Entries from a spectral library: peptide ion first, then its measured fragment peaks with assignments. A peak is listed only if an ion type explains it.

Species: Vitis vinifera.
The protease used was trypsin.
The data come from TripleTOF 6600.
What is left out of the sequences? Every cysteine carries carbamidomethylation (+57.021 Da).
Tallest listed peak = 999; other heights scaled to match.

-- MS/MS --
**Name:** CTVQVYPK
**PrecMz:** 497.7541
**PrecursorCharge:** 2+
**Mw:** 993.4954
#1 129.101:290 y1-H2O
#2 133.045:381 a1
#3 136.074:503 imm Y
#4 147.115:381 y1
#5 226.153:198 y2-H2O
#6 228.135:198 int(VQ)
#7 234.092:381 a2
#8 244.077:198 b2-H2O
#9 244.168:938 y2
#10 262.090:381 b2
#11 327.203:198 int(VQV)
#12 343.145:198 b3-H2O
#13 361.163:107 b3
#14 407.230:885 y3
#15 488.752:702 prec-H2O 2+
#16 489.226:320 b4
#17 506.305:198 y4
#18 588.288:290 b5
#19 617.338:198 y5-NH3
#20 634.366:702 y5
#21 733.420:999 y6
#22 834.474:198 y7
Est. probability: 99%

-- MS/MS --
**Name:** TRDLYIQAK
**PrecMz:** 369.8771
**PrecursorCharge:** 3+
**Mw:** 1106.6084
#1 101.072:14 imm Q
#2 129.105:80 y1-H2O
#3 130.086:27 y1-NH3
#4 136.076:785 imm Y
#5 147.111:102 y1
#6 187.093:27 b3 2+
#7 200.099:21 int(QA)
#8 201.123:21 y2-NH3
#9 218.150:175 y2
#10 230.150:153 y4 2+
#11 241.127:27 b2-NH3
#12 242.154:63 int(IQ)
#13 243.635:27 b4 2+
#14 258.153:21 b2
#15 277.155:14 int(LY)
#16 311.678:113 y5 2+
#17 325.170:80 b5 2+
#18 325.667:21 b5 2+ isotope
#19 328.197:195 y3-H2O
#20 329.181:275 y3-NH3
#21 330.189:27 y3-NH3 isotope
#22 346.209:511 y3
#23 355.177:14 b3-H2O
#24 368.219:21 y6 2+
#25 373.185:342 b3
#26 381.711:27 b6 2+
#27 458.267:121 a4
#28 459.294:999 y4
#29 468.250:14 b4-H2O
#30 486.263:861 b4
#31 503.790:14 y8 2+
#32 621.331:47 a5
#33 622.354:167 y5
#34 623.349:76 y5 isotope
#35 623.366:55 y5 isotope
#36 631.318:21 b5-H2O
#37 649.331:620 b5
#38 762.417:40 b6
Est. probability: 99%

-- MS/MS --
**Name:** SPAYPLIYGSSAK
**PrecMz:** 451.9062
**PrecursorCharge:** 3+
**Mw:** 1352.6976
#1 129.103:85 y1-H2O
#2 136.074:732 imm Y
#3 147.114:163 y1
#4 256.130:254 b3
#5 261.127:44 int(YP)
#6 305.178:64 y3
#7 306.652:340 y6 2+
#8 332.159:44 int(PAY)
#9 363.194:129 y7 2+
#10 374.211:44 y4-H2O
#11 391.201:85 a4
#12 392.214:85 y4
#13 419.185:190 b4
#14 420.196:85 b4 isotope
#15 431.213:64 y5-H2O
#16 449.229:799 y5
#17 459.265:44 y9-H2O 2+
#18 498.222:64 b5-H2O
#19 516.243:220 b5
#20 594.296:85 y6-H2O
#21 612.300:999 y6
#22 629.326:826 b6
#23 631.336:85 int(PLIYGS)
#24 714.424:112 a7
#25 725.377:164 y7
#26 742.402:300 b7
#27 838.477:64 y8
Est. probability: 99%

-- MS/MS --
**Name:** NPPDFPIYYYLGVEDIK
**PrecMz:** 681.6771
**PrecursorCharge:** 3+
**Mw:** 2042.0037
#1 130.083:27 y1-NH3
#2 136.076:999 imm Y
#3 157.094:27 int(GV)
#4 184.108:27 a2
#5 249.156:59 int(IY-CO)
#6 260.194:77 y2
#7 277.156:27 int(IY)
#8 310.137:39 int(PPD)
#9 344.144:27 int(VED)
#10 375.228:58 y3
#11 401.164:27 int(GVED)
#12 457.204:52 int(PPDF)
#13 486.252:27 y4-H2O
#14 504.260:52 y4
#15 554.222:27 b5-NH3
#16 571.263:114 b5
#17 660.360:353 y6
#18 667.351:39 int(PPDFPI)
#19 668.297:52 b6
#20 764.352:52 b7-NH3
#21 773.433:169 y7
#22 781.385:166 b7
#23 927.416:39 b8-NH3
#24 936.506:73 y8
#25 944.451:136 b8
#26 1090.473:27 b9-NH3
#27 1099.557:52 y9
#28 1107.513:130 b9
#29 1262.628:27 y10
#30 1270.569:27 b10
#31 1271.578:27 b10 isotope
Est. probability: 99%

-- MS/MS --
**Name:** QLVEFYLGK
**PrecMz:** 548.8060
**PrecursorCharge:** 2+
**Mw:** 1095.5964
#1 129.102:990 y1-H2O
#2 130.086:236 y1-NH3
#3 136.077:345 imm Y
#4 147.111:236 y1
#5 204.132:545 y2
#6 224.146:127 b2-H2O
#7 242.157:345 b2
#8 317.217:645 y3
#9 323.198:127 b3-H2O
#10 324.186:454 b3-NH3
#11 376.185:127 int(VEF)
#12 419.213:127 y7-H2O 2+
#13 428.235:145 y7 2+
#14 453.241:127 b4-NH3
#15 539.803:999 prec-H2O 2+
#16 627.357:608 y5
#17 738.378:236 y6-H2O
#18 756.386:872 y6
#19 762.388:236 b6-H2O
#20 855.470:990 y7
#21 875.487:236 b7-H2O
Est. probability: 99%